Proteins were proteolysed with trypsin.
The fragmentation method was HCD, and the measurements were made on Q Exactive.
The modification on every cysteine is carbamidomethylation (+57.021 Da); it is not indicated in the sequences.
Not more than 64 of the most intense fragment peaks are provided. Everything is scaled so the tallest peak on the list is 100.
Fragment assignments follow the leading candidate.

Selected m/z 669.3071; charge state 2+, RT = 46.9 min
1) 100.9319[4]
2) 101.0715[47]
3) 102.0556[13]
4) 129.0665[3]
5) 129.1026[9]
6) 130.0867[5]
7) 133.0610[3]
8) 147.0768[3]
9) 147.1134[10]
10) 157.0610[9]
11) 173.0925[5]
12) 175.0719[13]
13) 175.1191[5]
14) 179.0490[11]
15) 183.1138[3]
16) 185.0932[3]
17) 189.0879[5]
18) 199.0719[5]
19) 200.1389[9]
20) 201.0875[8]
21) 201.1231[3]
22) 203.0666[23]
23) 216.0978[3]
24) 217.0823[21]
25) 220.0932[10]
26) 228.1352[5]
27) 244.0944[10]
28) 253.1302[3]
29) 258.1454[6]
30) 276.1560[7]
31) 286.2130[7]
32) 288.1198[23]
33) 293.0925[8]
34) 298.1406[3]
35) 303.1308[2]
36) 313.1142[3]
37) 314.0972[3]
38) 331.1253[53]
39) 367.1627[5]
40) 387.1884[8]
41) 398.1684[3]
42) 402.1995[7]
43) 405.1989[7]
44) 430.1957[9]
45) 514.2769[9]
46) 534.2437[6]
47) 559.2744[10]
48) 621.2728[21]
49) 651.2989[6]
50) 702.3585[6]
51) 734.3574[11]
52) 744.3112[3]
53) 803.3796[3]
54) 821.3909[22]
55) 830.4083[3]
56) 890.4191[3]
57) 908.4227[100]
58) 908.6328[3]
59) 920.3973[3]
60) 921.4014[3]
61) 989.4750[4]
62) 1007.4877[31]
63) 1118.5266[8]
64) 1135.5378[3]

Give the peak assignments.
- y(1), 147.11
- y(2), 276.16
- y(3), 405.20
- y(4), 534.24
- y(5), 621.27
- y(6), 734.36
- y(7), 821.39
- y(8), 908.42
- y(9), 1007.49
- b(2), 203.07
- b(3), 331.13
- b(4), 430.20
- y(1)-18, 129.10
- y(1)-17, 130.09
- y(2)-18, 258.15
- y(3)-18, 387.19
- y(7)-18, 803.38
- y(8)-18, 890.42
- y(9)-18, 989.48
- y(10)-17, 1118.53
- y(10)-18(2+), 559.27
- b(3)-18, 313.11
- b(3)-17, 314.10
- a(2), 175.07
- a(3), 303.13
- a(4), 402.20
- SL-18 internal, 183.11
- SE-28 internal, 189.09
- SE-18 internal, 199.07
- QV-28 internal, 200.14
- SL internal, 201.12
- DQ-28 internal, 216.10
- SE internal, 217.08
- QV internal, 228.14
- DQ internal, 244.09
- Q immonium, 101.07
- E immonium, 102.06

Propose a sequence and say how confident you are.
SDQVSSLSEEEK, probability 0.99

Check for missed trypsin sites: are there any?
No missed sites.

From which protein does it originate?
Adaptor related protein complex 4 subunit epsilon 1 (AP4E1, A0A8V0ZP15, Gallus gallus), residues 758 to 769.

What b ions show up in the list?
b2, b3 and b4.

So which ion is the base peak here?
m/z 908.4227 is assigned as y(8), that is, the last 8 residues (SSLSEEEK), charge 1+.